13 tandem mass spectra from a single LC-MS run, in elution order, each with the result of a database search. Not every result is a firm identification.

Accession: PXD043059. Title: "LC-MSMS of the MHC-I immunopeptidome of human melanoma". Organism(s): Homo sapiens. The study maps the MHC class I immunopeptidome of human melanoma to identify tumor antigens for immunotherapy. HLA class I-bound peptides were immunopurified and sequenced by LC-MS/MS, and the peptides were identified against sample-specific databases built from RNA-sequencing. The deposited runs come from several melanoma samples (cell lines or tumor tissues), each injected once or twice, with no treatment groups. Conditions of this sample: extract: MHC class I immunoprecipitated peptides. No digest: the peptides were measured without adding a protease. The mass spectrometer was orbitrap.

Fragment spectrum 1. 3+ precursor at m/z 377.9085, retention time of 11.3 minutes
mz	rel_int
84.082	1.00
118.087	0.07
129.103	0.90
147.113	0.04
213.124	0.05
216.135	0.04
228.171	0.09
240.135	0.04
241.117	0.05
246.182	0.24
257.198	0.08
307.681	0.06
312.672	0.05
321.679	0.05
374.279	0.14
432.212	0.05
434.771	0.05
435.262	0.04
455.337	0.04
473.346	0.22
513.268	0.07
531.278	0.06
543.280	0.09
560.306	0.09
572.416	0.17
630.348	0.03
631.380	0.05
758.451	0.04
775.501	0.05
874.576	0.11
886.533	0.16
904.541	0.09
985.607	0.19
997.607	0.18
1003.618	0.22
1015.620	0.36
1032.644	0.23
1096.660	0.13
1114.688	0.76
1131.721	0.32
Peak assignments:
118.087,y1 +V
246.182,y2 +K
374.279,y3 +K
473.346,y4 +V
572.416,y5 +V
874.576,y8 +SSK
1003.618,y9 +E
432.212,b4
560.306,b5 +K
758.451,b7 +VV
886.533,b8 +K
228.171,y2-H2O
455.337,y4-H2O
985.607,y9-H2O
240.135,b2-H2O
241.117,b2-NH3
543.280,b5-NH3
321.679,b6-NH3++
434.771,b8-H2O++
435.262,b8-NH3++
997.607,b9-NH3
1131.721,precursor
84.082,K-NH3 immonium
What it could be:
1. KESSKVVKKV (firm)
From protein: Pre-rRNA-processing protein TSR1 homolog (TSR1, Q2NL82) | Neutral mass: 1130.704 Da

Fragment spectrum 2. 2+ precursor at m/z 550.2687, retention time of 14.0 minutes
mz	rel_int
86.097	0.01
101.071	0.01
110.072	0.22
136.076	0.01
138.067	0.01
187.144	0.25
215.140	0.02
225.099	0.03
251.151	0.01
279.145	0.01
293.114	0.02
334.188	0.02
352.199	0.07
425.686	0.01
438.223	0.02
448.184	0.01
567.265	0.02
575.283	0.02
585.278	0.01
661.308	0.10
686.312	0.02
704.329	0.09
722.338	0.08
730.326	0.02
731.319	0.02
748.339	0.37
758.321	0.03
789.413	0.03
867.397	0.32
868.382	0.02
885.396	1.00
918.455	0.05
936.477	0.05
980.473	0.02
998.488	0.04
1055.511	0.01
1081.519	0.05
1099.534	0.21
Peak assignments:
448.184,y3 +HEY
661.308,y5 +GR
748.339,y6 +S
885.396,y7 +H
998.488,y8 +I
215.140,b2 +TI
352.199,b3 +H
789.413,b7
918.455,b8 +E
293.114,y2-H2O
730.326,y6-H2O
731.319,y6-NH3
980.473,y8-H2O
334.188,b3-H2O
187.144,a2
1099.534,precursor
225.099,int. HS
251.151,int. IH
438.223,int. HSGR
86.097,L/I immonium
110.072,H immonium
136.076,Y immonium
What it could be:
1. TIHSGRHEY (firm)
From protein: Arrestin domain-containing protein 3 (ARRDC3, Q96B67) | Neutral mass: 1098.523 Da

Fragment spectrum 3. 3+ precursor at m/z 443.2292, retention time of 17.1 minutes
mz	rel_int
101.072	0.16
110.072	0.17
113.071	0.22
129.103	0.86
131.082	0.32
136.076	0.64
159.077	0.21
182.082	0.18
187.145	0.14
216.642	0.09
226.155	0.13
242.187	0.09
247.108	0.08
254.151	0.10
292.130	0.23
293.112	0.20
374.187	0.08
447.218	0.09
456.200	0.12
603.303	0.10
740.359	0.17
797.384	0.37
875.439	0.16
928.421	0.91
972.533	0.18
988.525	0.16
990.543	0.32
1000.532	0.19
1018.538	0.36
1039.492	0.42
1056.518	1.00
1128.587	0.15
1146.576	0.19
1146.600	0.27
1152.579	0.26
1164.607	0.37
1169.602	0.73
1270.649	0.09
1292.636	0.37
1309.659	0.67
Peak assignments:
182.082,y1 +Y
603.303,y4 +RHQ
740.359,y5 +H
797.384,y6 +G
928.421,y7 +M
1056.518,y8 +K
1169.602,y9 +L
1270.649,y10 +T
159.077,b2 +GT
1018.538,b9
1146.600,b10 +Q
292.130,y2-H2O
293.112,y2-NH3
456.200,y7-NH3++
1039.492,y8-NH3
1152.579,y9-NH3
254.151,b3-H2O
1000.532,b9-H2O
1128.587,b10-H2O
131.082,a2
990.543,a9
242.187,int. LK
101.072,Q immonium
110.072,H immonium
136.076,Y immonium
What it could be:
1. GTLKMGHRHQY (firm)
From protein: OTU domain-containing protein 7B (OTUD7B, Q6GQQ9) | Neutral mass: 1326.666 Da

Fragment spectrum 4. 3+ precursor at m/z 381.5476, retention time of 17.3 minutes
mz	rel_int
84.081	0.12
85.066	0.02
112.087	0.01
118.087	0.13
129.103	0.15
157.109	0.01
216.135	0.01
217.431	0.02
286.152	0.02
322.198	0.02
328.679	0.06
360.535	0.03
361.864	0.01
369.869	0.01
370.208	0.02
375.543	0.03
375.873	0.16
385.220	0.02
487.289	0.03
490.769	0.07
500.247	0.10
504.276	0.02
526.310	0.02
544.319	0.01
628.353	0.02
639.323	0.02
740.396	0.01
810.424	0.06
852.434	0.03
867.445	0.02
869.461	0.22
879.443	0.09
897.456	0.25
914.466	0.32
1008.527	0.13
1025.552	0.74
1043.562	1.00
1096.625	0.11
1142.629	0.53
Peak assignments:
118.087,y1 +V
487.289,y5
322.198,y6++ +R
286.152,b2 +RE
385.220,b3 +V
500.247,b4 +D
328.679,b5++ +R
810.424,b7 +PG
897.456,b8 +S
1025.552,b9 +K
639.323,b5-NH3
879.443,b8-H2O
1008.527,b9-NH3
504.276,b9-H2O++
869.461,a8
375.543,precursor-H2O+++
375.873,precursor-NH3+++
1142.629,precursor
216.135,int. SK
370.208,int. PGSK
84.081,K-NH3 immonium
112.087,R-NH3 immonium
What it could be:
1. REVDRPGSKV (firm)
From protein: Large ribosomal subunit protein uL3 (RPL3, P39023) | Neutral mass: 1141.621 Da

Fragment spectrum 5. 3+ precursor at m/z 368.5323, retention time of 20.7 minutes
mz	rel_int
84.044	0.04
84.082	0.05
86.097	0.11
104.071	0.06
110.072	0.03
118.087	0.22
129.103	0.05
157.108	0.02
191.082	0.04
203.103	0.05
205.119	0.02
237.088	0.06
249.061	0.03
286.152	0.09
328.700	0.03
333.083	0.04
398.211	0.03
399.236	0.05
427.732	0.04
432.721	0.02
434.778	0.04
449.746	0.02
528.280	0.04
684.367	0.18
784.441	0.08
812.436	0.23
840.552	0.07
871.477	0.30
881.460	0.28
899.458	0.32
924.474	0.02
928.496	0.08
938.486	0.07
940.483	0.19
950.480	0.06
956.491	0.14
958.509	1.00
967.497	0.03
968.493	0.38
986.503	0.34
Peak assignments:
118.087,y1 +V
205.119,y2 +S
286.152,b2 +RE
399.236,b3 +L
528.280,b4 +E
812.436,b6 +RQ
899.458,b7 +S
986.503,b8 +S
398.211,b6-NH3++
881.460,b7-H2O
968.493,b8-H2O
784.441,a6
871.477,a7
958.509,a8
84.044,E-H2O immonium
86.097,L/I immonium
What it could be:
1. RELERQSSV (firm)
From protein: SLIT-ROBO Rho GTPase-activating protein 2 (SRGAP2, O75044) | Neutral mass: 1102.575 Da

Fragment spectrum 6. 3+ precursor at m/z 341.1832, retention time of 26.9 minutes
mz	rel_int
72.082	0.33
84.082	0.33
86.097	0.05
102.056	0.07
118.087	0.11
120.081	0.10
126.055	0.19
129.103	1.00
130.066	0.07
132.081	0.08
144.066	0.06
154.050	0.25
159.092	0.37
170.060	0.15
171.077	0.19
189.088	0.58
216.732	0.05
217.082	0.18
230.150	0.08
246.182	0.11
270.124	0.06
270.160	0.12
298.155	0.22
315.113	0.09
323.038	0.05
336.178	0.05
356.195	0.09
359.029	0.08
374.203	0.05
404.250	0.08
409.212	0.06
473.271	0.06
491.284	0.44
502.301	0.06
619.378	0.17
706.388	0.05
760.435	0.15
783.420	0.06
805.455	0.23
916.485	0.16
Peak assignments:
118.087,y1 +V
246.182,y2 +K
404.250,y4 +GT
491.284,y5 +S
619.378,y6 +K
805.455,y7 +W
217.082,b2 +SE
473.271,y5-H2O
916.485,y8-H2O
189.088,a2
230.150,int. TK
374.203,int. KSGT
72.082,V immonium
84.082,K-NH3 immonium
102.056,E immonium
159.092,W immonium
What it could be:
1. SEWKSGTKV (firm)
From protein: A-kinase anchor protein 13 (AKAP13, Q12802) | Neutral mass: 1020.528 Da

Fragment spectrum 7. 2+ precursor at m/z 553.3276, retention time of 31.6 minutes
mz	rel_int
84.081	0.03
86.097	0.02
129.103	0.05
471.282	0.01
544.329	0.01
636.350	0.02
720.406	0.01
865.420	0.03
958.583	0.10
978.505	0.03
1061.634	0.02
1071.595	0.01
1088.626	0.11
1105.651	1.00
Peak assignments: none made
What it could be: none found
Neutral mass: 1104.641 Da

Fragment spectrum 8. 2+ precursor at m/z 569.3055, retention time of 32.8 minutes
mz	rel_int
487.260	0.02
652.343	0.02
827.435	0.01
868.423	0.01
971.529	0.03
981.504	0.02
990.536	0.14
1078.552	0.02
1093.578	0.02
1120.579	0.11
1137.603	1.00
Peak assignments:
652.343,y5
868.423,y7 +SE
981.504,y8 +L
827.435,b7-NH3
1137.603,precursor
What it could be:
1. RLSETRTQF (good)
From protein: Nesprin-1 (SYNE1, Q8NF91) | Neutral mass: 1136.596 Da

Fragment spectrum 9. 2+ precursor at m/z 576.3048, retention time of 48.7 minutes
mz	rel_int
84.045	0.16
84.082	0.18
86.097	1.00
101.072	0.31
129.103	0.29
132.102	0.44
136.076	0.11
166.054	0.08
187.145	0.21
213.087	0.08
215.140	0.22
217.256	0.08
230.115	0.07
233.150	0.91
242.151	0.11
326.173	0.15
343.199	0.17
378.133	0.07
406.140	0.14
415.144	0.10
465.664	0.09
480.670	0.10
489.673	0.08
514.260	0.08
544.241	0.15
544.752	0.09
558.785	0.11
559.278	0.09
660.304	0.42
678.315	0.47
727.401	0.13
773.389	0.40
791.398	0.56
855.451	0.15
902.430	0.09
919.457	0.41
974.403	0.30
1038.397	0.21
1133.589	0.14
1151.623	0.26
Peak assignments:
132.102,y1 +I
233.150,y2 +T
678.315,b6
791.398,b7 +L
919.457,b8 +Q
215.140,y2-H2O
343.199,y3-H2O
660.304,b6-H2O
727.401,b7-CH4SO
773.389,b7-H2O
902.430,b8-NH3
230.115,int. QT
242.151,int. LQ
378.133,int. TM[Oxidation]E
84.045,E-H2O immonium
84.082,K-NH3 immonium
86.097,L/I immonium
101.072,Q immonium
What it could be:
1. KTM[Oxidation]EATLQTI (good)
Neutral mass: 1150.595 Da

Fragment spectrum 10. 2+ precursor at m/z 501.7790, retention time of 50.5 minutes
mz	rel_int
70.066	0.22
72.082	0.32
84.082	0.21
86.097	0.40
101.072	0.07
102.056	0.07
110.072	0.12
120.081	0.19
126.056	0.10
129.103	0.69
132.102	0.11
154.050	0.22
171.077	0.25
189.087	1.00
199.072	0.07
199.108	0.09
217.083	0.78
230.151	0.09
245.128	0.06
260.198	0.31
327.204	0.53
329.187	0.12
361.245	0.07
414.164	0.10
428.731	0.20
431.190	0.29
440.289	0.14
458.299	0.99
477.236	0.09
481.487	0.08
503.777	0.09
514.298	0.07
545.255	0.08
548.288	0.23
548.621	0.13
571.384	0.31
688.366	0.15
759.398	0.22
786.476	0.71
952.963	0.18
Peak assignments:
132.102,y1 +I
260.198,y2 +K
361.245,y3 +T
458.299,y4 +P
571.384,y5 +L
786.476,y7 +SQ
217.083,b2 +SE
545.255,b5 +SQL
440.289,y4-H2O
199.072,b2-H2O
414.164,b4-H2O
189.087,a2
199.108,int. PT
230.151,int. TK
327.204,int. PTK
70.066,P immonium
84.082,K-NH3 immonium
86.097,L/I immonium
101.072,Q immonium
102.056,E immonium
What it could be:
1. SESQLPTKI (firm)
From protein: Deubiquitinating protein VCPIP1 (VCPIP1, Q96JH7) | Neutral mass: 1001.543 Da

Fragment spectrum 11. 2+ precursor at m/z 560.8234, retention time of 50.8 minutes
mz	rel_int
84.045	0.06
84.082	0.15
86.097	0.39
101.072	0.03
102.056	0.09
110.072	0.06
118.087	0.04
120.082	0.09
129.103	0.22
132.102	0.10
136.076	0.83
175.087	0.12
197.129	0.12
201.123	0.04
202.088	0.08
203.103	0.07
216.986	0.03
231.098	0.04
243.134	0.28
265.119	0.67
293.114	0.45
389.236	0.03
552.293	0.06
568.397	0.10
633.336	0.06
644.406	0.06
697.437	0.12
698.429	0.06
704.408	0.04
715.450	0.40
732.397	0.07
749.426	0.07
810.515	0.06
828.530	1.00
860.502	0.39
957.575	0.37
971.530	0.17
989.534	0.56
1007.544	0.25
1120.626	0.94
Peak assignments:
132.102,y1 +I
389.236,y3 +KE
644.406,y5 +RV
715.450,y6 +A
828.530,y7 +L
957.575,y8 +E
293.114,b2 +YE
633.336,b5 +LAR
732.397,b6 +V
860.502,b7 +K
989.534,b8 +E
243.134,y2-H2O
697.437,y6-H2O
698.429,y6-NH3
810.515,y7-H2O
971.530,b8-H2O
265.119,a2
704.408,a6
84.045,E-H2O immonium
84.082,K-NH3 immonium
86.097,L/I immonium
102.056,E immonium
136.076,Y immonium
What it could be:
1. YELARVKEI (firm)
From protein: 1-phosphatidylinositol 3-phosphate 5-kinase (PIKFYVE, Q9Y2I7) | Neutral mass: 1119.632 Da

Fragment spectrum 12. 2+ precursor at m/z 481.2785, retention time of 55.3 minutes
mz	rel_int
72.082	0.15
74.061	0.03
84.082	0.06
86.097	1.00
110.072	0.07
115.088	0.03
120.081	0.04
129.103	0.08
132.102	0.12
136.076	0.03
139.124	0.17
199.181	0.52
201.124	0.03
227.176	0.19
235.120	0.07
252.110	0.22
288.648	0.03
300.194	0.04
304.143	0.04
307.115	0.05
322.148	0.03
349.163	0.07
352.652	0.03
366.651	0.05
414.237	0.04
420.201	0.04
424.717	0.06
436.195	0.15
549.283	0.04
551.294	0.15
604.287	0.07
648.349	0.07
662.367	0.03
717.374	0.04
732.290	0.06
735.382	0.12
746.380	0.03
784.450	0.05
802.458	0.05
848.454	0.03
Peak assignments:
132.102,y1 +L
300.194,y3 +PA
414.237,y4 +N
551.294,y5 +H
648.349,y6 +P
735.382,y7 +S
227.176,b2 +LL
662.367,b6
717.374,y7-H2O
199.181,a2
201.124,int. LS
235.120,int. PH
252.110,int. HN
349.163,int. PHN
420.201,int. HNPA
436.195,int. SPHN
86.097,L/I immonium
110.072,H immonium
What it could be:
1. LLSPHNPAL (firm)
From protein: Large ribosomal subunit protein mL65 (MRPS30, Q9NP92) | Neutral mass: 960.542 Da

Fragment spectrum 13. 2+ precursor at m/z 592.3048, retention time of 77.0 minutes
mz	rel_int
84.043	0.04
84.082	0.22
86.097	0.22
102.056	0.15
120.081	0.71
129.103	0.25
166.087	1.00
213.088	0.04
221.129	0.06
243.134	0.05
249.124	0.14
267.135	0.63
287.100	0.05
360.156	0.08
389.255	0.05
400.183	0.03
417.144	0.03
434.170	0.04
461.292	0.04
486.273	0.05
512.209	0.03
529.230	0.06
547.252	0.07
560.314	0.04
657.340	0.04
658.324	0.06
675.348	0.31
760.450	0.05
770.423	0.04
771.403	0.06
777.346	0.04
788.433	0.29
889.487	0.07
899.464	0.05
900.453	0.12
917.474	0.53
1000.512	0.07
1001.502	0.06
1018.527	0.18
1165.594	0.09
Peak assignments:
166.087,y1 +F
267.135,y2 +T
389.255,b3 +KLF
675.348,b6 +NGD
788.433,b7 +L
917.474,b8 +E
1018.527,b9 +T
249.124,y2-H2O
777.346,y7-H2O
486.273,b4-NH3
657.340,b6-H2O
658.324,b6-NH3
770.423,b7-H2O
771.403,b7-NH3
899.464,b8-H2O
900.453,b8-NH3
1000.512,b9-H2O
1001.502,b9-NH3
243.134,int. LE
287.100,int. NGD
400.183,int. NGDL
434.170,int. FNGD
84.043,E-H2O immonium
84.082,K-NH3 immonium
86.097,L/I immonium
102.056,E immonium
120.081,F immonium
What it could be:
1. KLFNGDLETF (firm)
From protein: SLIT-ROBO Rho GTPase-activating protein 1 (SRGAP1, Q7Z6B7) | Neutral mass: 1182.595 Da